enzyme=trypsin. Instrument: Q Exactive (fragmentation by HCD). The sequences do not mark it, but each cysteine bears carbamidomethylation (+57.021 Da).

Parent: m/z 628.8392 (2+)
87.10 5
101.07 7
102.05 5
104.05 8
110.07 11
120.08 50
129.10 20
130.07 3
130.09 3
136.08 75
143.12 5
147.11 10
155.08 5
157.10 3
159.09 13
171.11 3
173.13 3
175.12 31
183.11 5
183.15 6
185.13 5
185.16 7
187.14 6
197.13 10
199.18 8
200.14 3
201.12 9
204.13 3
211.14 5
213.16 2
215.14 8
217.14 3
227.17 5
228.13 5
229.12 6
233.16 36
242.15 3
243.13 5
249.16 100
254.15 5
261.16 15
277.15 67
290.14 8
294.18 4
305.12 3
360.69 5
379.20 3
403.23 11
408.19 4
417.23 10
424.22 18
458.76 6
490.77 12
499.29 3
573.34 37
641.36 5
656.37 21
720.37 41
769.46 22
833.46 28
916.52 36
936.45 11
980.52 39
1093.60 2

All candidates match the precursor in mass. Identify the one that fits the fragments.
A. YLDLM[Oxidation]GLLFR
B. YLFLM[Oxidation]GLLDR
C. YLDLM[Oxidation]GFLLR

B, i.e. YLFLM[Oxidation]GLLDR. Per candidate, the matched b and y ions number 5 for A, 13 for B and 5 for C.

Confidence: near certain, 99%
Fragment ions:
m/z 104.05: immonium M
m/z 120.08: immonium F
m/z 136.08: immonium Y
m/z 143.12: int GL-CO
m/z 171.11: int GL
m/z 175.12: y1+
m/z 199.18: int LL-CO
m/z 201.12: int LD-CO
m/z 227.17: int LL
m/z 229.12: int LD
m/z 233.16: int LF-CO
m/z 249.16: a2+
m/z 261.16: int LF
m/z 277.15: b2+
m/z 290.14: y2+
m/z 360.69: y6++
m/z 403.23: y3+
m/z 417.23: y7++
m/z 424.22: b3+
m/z 458.76: y8-CH4SO++
m/z 490.77: y8++
m/z 499.29: y4-NH3+
m/z 573.34: y5+
m/z 656.37: y6-CH4SO+
m/z 720.37: y6+
m/z 769.46: y7-CH4SO+
m/z 833.46: y7+
m/z 916.52: y8-CH4SO+
m/z 980.52: y8+
m/z 1093.60: y9+